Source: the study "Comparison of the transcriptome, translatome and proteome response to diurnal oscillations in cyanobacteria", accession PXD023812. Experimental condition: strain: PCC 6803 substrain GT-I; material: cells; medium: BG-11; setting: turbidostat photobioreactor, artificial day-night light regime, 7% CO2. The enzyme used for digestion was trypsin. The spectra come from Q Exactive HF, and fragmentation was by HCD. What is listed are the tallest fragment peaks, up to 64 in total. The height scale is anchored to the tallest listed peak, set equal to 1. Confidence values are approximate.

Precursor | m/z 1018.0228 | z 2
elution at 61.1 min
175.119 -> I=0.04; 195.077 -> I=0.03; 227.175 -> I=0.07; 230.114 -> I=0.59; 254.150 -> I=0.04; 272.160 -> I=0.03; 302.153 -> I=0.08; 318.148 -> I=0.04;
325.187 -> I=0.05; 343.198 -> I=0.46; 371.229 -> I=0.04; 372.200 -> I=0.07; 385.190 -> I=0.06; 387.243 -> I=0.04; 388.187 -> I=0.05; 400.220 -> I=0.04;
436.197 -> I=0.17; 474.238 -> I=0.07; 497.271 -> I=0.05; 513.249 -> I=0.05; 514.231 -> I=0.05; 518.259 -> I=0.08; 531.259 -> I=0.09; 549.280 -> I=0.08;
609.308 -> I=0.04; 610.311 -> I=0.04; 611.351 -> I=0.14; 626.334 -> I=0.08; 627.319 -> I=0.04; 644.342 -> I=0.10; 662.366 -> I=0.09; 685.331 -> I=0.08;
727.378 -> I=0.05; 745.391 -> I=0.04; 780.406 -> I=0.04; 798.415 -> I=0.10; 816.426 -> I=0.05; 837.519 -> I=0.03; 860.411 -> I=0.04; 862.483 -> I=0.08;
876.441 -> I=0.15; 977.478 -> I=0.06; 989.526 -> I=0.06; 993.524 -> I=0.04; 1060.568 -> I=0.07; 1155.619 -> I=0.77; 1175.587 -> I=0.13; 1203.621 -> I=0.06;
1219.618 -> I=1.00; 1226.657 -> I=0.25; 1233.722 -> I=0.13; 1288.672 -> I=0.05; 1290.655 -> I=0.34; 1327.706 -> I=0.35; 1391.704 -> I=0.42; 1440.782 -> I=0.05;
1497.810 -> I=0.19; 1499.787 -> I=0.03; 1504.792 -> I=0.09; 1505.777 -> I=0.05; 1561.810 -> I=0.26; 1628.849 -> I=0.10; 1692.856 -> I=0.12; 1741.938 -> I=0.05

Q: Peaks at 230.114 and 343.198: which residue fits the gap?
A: Gap: 113.084 | Match: leucine or isoleucine (L/I) | Residue mass: 113.084

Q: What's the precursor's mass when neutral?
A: The neutral mass is 2034.031 Da, from (m/z − 1.00728) × 2.

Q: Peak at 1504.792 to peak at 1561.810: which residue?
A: The distance between the peaks is 57.018, which fits the residue mass of glycine (G), 57.021.

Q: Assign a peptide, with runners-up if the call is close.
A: TQLMGLTAPEMTVLIGGM(ox)R [99%]

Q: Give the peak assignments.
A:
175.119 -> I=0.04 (y1); 195.077 -> I=0.03 (?); 227.175 -> I=0.07 (int(LI)); 230.114 -> I=0.59 (b2); 254.150 -> I=0.04 (int(GLT-H2O)); 272.160 -> I=0.03 (int(GLT)); 302.153 -> I=0.08 (int(LMG)); 318.148 -> I=0.04 (?);
325.187 -> I=0.05 (b3-H2O); 343.198 -> I=0.46 (b3); 371.229 -> I=0.04 (?); 372.200 -> I=0.07 (y4-CH4SO); 385.190 -> I=0.06 (?); 387.243 -> I=0.04 (?); 388.187 -> I=0.05 (?); 400.220 -> I=0.04 (?);
436.197 -> I=0.17 (y4); 474.238 -> I=0.07 (b4); 497.271 -> I=0.05 (?); 513.249 -> I=0.05 (b5-H2O); 514.231 -> I=0.05 (b5-NH3); 518.259 -> I=0.08 (?); 531.259 -> I=0.09 (b5); 549.280 -> I=0.08 (y5);
609.308 -> I=0.04 (?); 610.311 -> I=0.04 (y11^2); 611.351 -> I=0.14 (?); 626.334 -> I=0.08 (b6-H2O); 627.319 -> I=0.04 (b6-NH3); 644.342 -> I=0.10 (b6); 662.366 -> I=0.09 (y6); 685.331 -> I=0.08 (?);
727.378 -> I=0.05 (b7-H2O); 745.391 -> I=0.04 (b7); 780.406 -> I=0.04 (?); 798.415 -> I=0.10 (b8-H2O); 816.426 -> I=0.05 (b8); 837.519 -> I=0.03 (?); 860.411 -> I=0.04 (?); 862.483 -> I=0.08 (y8);
876.441 -> I=0.15 (?); 977.478 -> I=0.06 (?); 989.526 -> I=0.06 (?); 993.524 -> I=0.04 (y9); 1060.568 -> I=0.07 (?); 1155.619 -> I=0.77 (y11-CH4SO); 1175.587 -> I=0.13 (?); 1203.621 -> I=0.06 (?);
1219.618 -> I=1.00 (y11); 1226.657 -> I=0.25 (y12-CH4SO); 1233.722 -> I=0.13 (?); 1288.672 -> I=0.05 (?); 1290.655 -> I=0.34 (y12); 1327.706 -> I=0.35 (y13-CH4SO); 1391.704 -> I=0.42 (y13); 1440.782 -> I=0.05 (y14-CH4SO);
1497.810 -> I=0.19 (y15-CH4SO); 1499.787 -> I=0.03 (?); 1504.792 -> I=0.09 (y14); 1505.777 -> I=0.05 (?); 1561.810 -> I=0.26 (y15); 1628.849 -> I=0.10 (y16-CH4SO); 1692.856 -> I=0.12 (y16); 1741.938 -> I=0.05 (y17-CH4SO)

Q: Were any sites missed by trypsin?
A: None were missed.

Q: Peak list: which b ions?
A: b2, b3, b4, b5, b6, b7 and b8.

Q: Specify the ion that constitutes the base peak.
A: The annotation at m/z 1219.618 is y11, which stands for the last 11 residues (PEMTVLIGGMR), charge 1+.

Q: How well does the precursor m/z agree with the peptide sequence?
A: Expected m/z 1018.0229; deviation -0.1 ppm.